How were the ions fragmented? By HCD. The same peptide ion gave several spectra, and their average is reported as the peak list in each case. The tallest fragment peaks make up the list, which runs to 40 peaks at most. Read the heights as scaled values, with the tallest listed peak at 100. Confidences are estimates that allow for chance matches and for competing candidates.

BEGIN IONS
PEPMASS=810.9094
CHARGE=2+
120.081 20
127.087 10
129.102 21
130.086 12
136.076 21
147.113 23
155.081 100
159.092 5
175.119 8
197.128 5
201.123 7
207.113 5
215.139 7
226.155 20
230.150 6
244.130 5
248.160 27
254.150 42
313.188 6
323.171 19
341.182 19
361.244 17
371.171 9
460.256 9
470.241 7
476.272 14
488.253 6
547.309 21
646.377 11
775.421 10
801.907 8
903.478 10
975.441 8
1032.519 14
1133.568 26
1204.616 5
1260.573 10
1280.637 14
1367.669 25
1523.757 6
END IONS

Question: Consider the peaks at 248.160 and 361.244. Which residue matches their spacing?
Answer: The step is 113.084; leucine or isoleucine (L/I) has residue mass 113.084 and matches it.

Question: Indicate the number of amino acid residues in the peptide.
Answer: 15 residues long.

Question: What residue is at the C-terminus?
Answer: K, that is, lysine.

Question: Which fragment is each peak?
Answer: y1 +K = 147.113, y2 +T = 248.160, y3 +L = 361.244, y4 +D = 476.272, y5 +A = 547.309, y6 +V = 646.377, y7 +E = 775.421, y8 +Q = 903.478, y9 +E = 1032.519, y10 +T = 1133.568, y11 +F = 1280.637, y12 +S = 1367.669, y14 +GV = 1523.757, b2 +PG = 155.081, b3 +V = 254.150, b4 +S = 341.182, b5 +F = 488.253, b9 = 975.441, b12 +VAD = 1260.573, y1-H2O = 129.102, y1-NH3 = 130.086, y2-H2O = 230.150, b4-H2O = 323.171, b5-H2O = 470.241, a2 = 127.087, a3 = 226.155, a4 = 313.188, a5 = 460.256, precursor-H2O++ = 801.907, LT-H2O internal = 197.128, LT internal = 215.139, GVS internal = 244.130, immonium F = 120.081

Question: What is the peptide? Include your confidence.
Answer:
1. PGVSFTEQEVADLTK, probability 99%

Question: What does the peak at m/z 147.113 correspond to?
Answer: At m/z 147.113 the ion is y1, which denotes the last residue (K), charge 1+.

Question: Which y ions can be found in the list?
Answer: y1, y2, y3, y4, y5, y6, y7, y8, y9, y10, y11, y12 and y14.

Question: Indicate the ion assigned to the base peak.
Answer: m/z 155.081 represents b2, namely the first 2 residues (PG), charge 1+.